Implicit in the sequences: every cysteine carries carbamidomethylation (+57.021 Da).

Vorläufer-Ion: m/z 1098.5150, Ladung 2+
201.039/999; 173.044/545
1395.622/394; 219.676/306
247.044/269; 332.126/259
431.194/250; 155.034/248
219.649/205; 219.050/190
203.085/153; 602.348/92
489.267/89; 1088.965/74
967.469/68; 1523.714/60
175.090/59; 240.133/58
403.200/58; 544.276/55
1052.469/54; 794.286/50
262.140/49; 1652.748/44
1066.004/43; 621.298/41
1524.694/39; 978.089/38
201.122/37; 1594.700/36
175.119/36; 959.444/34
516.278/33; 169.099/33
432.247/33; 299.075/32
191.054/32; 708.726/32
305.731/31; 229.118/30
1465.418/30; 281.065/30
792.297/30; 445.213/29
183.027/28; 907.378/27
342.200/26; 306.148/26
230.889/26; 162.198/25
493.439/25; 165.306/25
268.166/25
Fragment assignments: a2 (175.09) | b2 (203.09) | y2 (262.14) | b3 (332.13) | internal-EVI (342.20) | a4 (403.20) | b4 (431.19) | y4 (432.25) | y5 (489.27) | b5 (544.28) | y6 (602.35) | b18-NH3++ (959.44) | y9 (967.47) | y13 (1395.62) | y14 (1523.71) | b14 (1594.70) | y15 (1652.75)
Interpretation: AMEVIEKPSEDYSDIGGLDK [probable, 90%]
Modified residues: none
Mass error: -6.8 ppm
Share of listed intensity explained: 32%
Bond coverage: 11 of 19
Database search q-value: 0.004
Protein: 26S protease regulatory subunit 6A, putative (PF3D7_1130400, Q8II60)
Position in protein: 174-193
Organism: Plasmodium falciparum
Observed mass: 2195.015 Da

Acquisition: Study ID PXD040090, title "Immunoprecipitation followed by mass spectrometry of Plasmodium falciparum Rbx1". organism=Plasmodium falciparum 3D7. Experimental condition: genotype: episomal PfRbx1-myc expression; treatment: Myc-Trap immunoprecipitation; extract: anti-Myc immunoprecipitate eluate. Enzyme used for proteolysis: trypsin. Fragmentation was carried out by HCD, with Q Exactive HF as the instrument.